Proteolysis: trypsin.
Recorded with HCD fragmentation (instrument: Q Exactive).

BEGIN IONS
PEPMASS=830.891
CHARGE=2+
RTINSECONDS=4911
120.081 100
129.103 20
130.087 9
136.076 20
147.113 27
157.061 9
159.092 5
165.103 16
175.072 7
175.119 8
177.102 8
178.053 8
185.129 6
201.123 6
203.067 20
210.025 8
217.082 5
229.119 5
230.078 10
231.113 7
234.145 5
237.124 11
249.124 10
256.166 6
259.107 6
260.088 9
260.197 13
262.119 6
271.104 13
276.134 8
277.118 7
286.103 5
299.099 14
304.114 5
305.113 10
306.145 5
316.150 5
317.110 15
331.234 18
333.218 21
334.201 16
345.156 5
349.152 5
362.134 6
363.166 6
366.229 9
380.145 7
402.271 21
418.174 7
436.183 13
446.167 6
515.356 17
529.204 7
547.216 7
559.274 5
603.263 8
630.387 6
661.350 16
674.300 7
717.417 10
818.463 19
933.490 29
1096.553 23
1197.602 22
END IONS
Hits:
1) SDGGFTYDTSDLAAIK | 99%
Mods: none; Formula: C72H109N17O28; Calculated mass: 1659.7628 Da; Order not shown by the fragments: S1-D2
Interpreted peaks:
F immonium: 120.081
y1-H2O+: 129.103
y1-NH3+: 130.087
Y immonium: 136.076
y1+: 147.113
a2+: 175.072
int LA: 185.129
int DL-CO: 201.123
b2+: 203.067
int DT: 217.082
int DL: 229.119
int DGG: 230.078
int FT-H2O: 231.113
int FT: 249.124
int LAA: 256.166
b3+: 260.088
y2+: 260.197
int GGF: 262.119
int DTS-H2O: 286.103
b4-H2O+: 299.099
int DTS: 304.114
int GFT: 306.145
int SDL: 316.150
b4+: 317.110
y3+: 331.234
int TYD-H2O: 362.134
int GGFT: 363.166
int TYD: 380.145
y4+: 402.271
b5-H2O+: 446.167
y5+: 515.356
b6-H2O+: 547.216
y6+: 630.387
y7+: 717.417
y8+: 818.463
y9+: 933.490
y10+: 1096.553
y11+: 1197.602